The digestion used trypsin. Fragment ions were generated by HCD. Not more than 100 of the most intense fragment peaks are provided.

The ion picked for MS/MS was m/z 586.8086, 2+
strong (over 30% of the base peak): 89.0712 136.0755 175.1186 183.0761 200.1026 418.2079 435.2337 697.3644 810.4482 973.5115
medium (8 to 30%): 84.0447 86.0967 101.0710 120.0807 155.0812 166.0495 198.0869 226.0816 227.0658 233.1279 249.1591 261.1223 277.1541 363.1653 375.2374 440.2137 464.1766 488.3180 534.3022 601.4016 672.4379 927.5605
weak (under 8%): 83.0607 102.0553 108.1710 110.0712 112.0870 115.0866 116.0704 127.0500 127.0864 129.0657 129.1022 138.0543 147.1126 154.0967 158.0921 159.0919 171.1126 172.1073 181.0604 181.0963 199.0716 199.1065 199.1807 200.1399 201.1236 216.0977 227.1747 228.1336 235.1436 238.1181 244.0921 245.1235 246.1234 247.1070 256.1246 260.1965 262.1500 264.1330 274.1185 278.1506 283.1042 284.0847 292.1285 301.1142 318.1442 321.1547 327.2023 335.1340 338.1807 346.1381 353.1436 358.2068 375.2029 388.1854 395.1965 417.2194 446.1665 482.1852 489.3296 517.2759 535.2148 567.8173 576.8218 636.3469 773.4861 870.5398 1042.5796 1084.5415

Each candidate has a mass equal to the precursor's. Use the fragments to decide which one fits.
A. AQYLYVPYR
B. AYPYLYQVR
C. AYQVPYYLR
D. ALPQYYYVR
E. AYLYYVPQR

A; AQYLYVPYR. The b and y ions that match come to 9 for A, 1 for B, 3 for C, 1 for D and 1 for E.

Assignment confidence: 99%
Peak labels:
mz,ion
200.1026,b2
697.3644,y5
973.5115,y7
183.0761,b2-NH3
136.0755,immonium Y
418.2079,y3-NH3
175.1186,y1
435.2337,y3
810.4482,y6
277.1541,internal YL
534.3022,y4
86.0967,immonium L/I
363.1653,b3
249.1591,internal YL-CO
84.0447,immonium Q-NH3
101.0710,immonium Q
440.2137,internal YLY
261.1223,internal PY
233.1279,internal PY-CO
321.1547,y2-NH3
172.1073,a2
158.0921,y1-NH3
517.2759,y4-NH3
1084.5415,y8-NH3
346.1381,b3-NH3
112.0870,immonium R-NH3
264.1330,internal QY-CO
292.1285,internal QY
338.1807,y2
Further peaks fit a co-eluting peptide: QDGPTALILSR, charge 2, m/z 585.83; its peaks: b2 244.0921, y2 262.1500, b3 301.1142, y4 488.3180, y5 601.4016, y6 672.4379, y7 773.4861, y8 870.5398, y9 927.5605, y10 1042.5796